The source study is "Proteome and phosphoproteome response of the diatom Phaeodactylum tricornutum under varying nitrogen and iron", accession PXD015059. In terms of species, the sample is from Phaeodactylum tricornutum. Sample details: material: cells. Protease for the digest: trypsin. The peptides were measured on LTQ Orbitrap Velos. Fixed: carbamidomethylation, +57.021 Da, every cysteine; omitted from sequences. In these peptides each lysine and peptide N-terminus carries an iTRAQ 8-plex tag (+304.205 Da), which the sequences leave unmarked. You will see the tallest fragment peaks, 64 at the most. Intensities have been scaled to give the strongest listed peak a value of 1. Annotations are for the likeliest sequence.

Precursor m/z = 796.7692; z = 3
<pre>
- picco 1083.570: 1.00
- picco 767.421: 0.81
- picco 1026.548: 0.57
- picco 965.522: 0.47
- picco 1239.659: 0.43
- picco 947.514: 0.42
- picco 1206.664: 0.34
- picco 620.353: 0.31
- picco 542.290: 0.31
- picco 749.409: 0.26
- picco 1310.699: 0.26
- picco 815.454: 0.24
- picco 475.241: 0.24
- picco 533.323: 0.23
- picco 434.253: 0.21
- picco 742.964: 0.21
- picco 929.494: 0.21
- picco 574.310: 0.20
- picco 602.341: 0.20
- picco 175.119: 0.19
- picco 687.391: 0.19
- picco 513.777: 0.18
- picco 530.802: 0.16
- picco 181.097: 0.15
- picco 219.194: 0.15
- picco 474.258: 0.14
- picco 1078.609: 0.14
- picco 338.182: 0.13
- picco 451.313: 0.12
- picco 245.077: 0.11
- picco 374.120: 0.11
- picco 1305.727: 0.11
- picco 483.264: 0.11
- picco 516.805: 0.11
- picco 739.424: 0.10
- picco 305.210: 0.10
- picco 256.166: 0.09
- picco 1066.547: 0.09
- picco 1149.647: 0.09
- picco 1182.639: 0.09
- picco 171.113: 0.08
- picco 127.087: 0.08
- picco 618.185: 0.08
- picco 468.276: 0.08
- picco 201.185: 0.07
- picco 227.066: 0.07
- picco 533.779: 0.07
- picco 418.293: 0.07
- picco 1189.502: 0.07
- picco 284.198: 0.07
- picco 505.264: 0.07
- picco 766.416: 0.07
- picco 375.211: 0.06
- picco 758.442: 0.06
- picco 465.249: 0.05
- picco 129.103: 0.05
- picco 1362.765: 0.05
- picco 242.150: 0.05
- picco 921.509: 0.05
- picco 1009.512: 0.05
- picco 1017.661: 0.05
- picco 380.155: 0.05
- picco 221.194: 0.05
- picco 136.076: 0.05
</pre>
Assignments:
136.076  immonium Y
175.119  y1
242.150  int. IAG
284.198  int. AIV
305.210  tag ion
338.182  y2
434.253  b1
465.249  y8 2+
475.241  y3
505.264  y9-NH3 2+
513.777  y9 2+
533.323  b2
533.779  y10-NH3 2+
542.290  y10 2+
574.310  y4
602.341  b3-H2O
620.353  b3
687.391  y5
739.424  a4
749.409  b4-H2O
767.421  b4
815.454  y7
929.494  y8
947.514  b6-H2O
965.522  b6
1009.512  y9-NH3
1026.548  y9
1066.547  y10-NH3
1078.609  b7
1083.570  y10
1149.647  b8
1182.639  y11
1206.664  b9
1239.659  y12
1305.727  b10
1310.699  y13
1362.765  b11
Peptide matches:
- EVSFPTIAGVGPNGAIVHYR, secure
Molecular formula: C102[13C]7H170N29[15N]O30; Calculated mass: 2387.2904 Da; Precursor error: -2.0 ppm; Bond coverage: 17 of 19; Observed mass: 2387.286 Da; Residues the ladder does not order: P5-T6, G14-A15